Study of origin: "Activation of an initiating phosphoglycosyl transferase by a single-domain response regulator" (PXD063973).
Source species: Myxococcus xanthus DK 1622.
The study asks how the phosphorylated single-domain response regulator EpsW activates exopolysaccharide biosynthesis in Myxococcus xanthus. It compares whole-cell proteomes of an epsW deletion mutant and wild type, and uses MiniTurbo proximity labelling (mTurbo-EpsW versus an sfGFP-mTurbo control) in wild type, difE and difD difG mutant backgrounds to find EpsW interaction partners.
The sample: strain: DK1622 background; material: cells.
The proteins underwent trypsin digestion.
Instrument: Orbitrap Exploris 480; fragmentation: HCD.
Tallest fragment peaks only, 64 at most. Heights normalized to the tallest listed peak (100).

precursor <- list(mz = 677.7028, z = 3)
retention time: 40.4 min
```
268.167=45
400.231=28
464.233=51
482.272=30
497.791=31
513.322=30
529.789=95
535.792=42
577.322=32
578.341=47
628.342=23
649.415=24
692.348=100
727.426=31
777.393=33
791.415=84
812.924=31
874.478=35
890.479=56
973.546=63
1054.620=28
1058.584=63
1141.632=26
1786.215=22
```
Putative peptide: VLLQDFTGVPAVVDLAAM[+15.9949]R
Estimated probability: 90%
Close rivals: nothing close
Elemental formula: C91H151N23O27S; Error: -0.2 ppm; Bond coverage: 7 of 18; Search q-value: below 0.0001; Species: Myxococcus xanthus; Observed mass: 2030.087 Da; Residues whose order the peaks leave open: V1-G8, P10-A11, A16-R19
Interpreted peaks:
692.348,y6
529.789,y10^2+
791.415,y7
973.546,b9
1058.584,y10
890.479,y8
464.233,y4
268.167,int. VPA
874.478,b8
577.322,y5
497.791,y10-CH4SO^2+
513.322,y5-CH4SO
400.231,y4-CH4SO
1141.632,b11